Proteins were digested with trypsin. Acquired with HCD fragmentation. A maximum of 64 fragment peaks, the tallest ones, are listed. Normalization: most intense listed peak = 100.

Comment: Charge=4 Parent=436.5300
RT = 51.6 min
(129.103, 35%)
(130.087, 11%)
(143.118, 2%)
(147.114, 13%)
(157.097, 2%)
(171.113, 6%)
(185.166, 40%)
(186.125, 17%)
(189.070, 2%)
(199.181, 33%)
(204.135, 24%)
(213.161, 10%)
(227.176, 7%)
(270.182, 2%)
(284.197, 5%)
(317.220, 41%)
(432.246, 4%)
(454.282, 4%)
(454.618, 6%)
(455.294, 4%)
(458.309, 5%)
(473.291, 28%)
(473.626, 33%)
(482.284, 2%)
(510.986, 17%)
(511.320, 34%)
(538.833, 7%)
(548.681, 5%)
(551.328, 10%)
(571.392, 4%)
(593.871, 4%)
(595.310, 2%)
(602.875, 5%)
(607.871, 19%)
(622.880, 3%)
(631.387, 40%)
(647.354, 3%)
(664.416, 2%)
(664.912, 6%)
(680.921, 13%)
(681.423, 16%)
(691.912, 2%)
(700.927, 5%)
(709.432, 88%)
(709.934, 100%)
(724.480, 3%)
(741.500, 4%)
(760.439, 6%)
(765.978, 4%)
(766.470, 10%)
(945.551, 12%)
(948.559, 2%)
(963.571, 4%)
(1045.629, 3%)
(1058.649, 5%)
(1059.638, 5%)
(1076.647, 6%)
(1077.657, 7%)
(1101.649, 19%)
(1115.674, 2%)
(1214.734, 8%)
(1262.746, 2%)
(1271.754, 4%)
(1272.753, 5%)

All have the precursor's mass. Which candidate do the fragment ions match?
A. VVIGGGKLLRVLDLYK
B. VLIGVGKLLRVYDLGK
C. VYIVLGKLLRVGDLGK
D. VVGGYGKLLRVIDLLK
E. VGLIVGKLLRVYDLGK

Answer: B (VLIGVGKLLRVYDLGK).

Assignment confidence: 99%
What each peak is:
y1	147.114
y2	204.135
y3	317.220
y4	432.246
y5	595.310
y8	963.571
y8^2	482.284
y9	1076.647
y9^2	538.833
y10^2	602.875
y11^2	631.387
y12^2	680.921
y12^3	454.282
y13^2	709.432
y13^3	473.291
y14^2	765.978
y14^3	510.986
y15^3	548.681
b2	213.161
y1-H2O	129.103
y1-NH3	130.087
y2-H2O	186.125
y8-H2O	945.551
y9-H2O	1058.649
y10-H2O^2	593.871
y11-NH3^2	622.880
a2	185.166
internal IG-CO	143.118
internal GV	157.097
internal IG	171.113
internal LI-CO	199.181
internal LI	227.176
internal IGV	270.182
internal LIG	284.197
y13^3+i	473.626
y12^2+i	681.423
y13^2+i	709.934
y9+i	1077.657